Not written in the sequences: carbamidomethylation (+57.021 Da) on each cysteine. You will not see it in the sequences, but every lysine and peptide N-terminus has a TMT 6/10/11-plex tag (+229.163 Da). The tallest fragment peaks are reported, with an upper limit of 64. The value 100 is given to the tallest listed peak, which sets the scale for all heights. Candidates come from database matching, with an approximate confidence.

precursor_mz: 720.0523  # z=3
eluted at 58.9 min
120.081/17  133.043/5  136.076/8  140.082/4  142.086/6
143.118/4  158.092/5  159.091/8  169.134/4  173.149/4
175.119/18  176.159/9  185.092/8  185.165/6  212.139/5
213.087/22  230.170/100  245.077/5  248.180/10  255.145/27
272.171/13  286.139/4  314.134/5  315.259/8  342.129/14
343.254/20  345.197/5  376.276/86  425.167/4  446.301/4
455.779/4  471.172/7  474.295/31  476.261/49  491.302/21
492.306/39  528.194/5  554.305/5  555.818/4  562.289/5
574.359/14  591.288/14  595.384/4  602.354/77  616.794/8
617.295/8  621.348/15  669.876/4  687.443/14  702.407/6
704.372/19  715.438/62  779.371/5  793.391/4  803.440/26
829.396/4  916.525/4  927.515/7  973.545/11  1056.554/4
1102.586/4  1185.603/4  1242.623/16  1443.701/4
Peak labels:
120.081	immonium F
158.092	y_1-NH3
175.119	y_1
185.092	internal PD-CO
213.087	internal PD
230.170	intact tag
245.077	internal DE
255.145	y_2-NH3
272.171	y_2
286.139	internal IDG
315.259	a_1
342.129	internal PDE
343.254	b_1
446.301	a_2
471.172	internal PDEE
474.295	b_2
476.261	y_4
528.194	internal PDEEG
562.289	y_15(3+)
574.359	a_3
591.288	y_5
602.354	b_3
687.443	a_4
704.372	y_6
715.438	b_4
803.440	y_7
916.525	y_8
927.515	b_6
973.545	y_9
1056.554	b_7
1102.586	y_10
1185.603	b_8
1242.623	b_9
1443.701	y_13
Candidate: LMQIPDEEGIVIDGFPR
ID confidence: 0.99
Chemical formula: C94[13C]4H157N22[15N]O29S
Calculated mass: 2157.1343 Da
Mass error: +0.4 ppm
Cleavages seen: 14 of 16
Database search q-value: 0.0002
Protein: Adenylate kinase 5 (Ak5, A0A8I6GL77)
Residues: 262-278
Observed mass: 2157.135 Da

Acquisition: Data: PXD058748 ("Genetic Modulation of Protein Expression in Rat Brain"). The analysed material came from Rattus norvegicus. Recorded for this sample: material: whole brain. The enzyme used for digestion was trypsin. Mass spectrometer: Orbitrap Fusion. Fragmentation method: HCD.